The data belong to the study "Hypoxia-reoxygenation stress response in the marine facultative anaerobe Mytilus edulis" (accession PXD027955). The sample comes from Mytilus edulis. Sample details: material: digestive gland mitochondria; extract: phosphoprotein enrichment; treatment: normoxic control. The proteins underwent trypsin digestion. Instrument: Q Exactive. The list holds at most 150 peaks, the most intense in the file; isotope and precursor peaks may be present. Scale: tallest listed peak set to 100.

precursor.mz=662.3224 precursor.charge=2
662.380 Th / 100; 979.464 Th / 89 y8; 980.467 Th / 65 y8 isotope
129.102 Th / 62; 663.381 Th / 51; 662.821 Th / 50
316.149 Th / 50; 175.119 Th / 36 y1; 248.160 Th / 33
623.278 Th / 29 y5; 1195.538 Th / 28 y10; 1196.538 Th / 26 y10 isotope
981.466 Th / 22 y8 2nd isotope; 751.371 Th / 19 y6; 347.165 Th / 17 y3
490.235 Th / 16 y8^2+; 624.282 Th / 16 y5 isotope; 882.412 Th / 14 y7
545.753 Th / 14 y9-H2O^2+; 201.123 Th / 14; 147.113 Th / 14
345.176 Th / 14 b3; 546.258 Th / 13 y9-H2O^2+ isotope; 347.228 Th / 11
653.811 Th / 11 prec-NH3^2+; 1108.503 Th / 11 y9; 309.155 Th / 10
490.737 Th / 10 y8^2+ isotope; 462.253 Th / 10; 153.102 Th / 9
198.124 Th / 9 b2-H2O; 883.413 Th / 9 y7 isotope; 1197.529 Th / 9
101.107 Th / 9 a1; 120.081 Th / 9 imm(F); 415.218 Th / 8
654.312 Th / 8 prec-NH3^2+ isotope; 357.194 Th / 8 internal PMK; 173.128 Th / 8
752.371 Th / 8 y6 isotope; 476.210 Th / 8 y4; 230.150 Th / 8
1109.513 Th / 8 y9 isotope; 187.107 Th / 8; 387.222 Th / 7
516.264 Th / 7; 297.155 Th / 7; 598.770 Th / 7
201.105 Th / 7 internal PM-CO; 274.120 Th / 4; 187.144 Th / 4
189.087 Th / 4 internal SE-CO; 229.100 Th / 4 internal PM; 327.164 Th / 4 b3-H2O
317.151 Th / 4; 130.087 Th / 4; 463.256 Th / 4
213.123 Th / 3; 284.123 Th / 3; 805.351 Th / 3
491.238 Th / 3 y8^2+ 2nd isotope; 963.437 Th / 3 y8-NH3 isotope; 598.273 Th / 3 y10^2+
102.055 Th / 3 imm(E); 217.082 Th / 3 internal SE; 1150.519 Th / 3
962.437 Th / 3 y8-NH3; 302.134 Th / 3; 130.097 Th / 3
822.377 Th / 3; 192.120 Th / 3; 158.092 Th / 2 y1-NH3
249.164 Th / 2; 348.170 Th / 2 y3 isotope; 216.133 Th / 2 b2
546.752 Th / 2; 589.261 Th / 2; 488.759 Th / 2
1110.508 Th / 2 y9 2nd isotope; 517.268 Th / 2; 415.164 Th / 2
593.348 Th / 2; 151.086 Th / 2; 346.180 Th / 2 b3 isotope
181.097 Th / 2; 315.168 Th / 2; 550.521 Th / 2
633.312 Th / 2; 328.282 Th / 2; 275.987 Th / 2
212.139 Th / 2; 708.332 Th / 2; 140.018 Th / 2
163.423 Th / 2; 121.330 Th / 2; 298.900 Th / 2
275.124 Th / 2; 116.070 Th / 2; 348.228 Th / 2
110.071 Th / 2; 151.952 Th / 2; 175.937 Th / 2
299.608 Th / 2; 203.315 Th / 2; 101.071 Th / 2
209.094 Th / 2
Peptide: KSEPMKFEGDR
Match confidence: firm
Modified residues: none
Calculated monoisotopic mass: 1322.6289 Da
Precursor error: +1.0 ppm
Protein's organism: Mytilus edulis
Order not shown by the fragments: G9-D10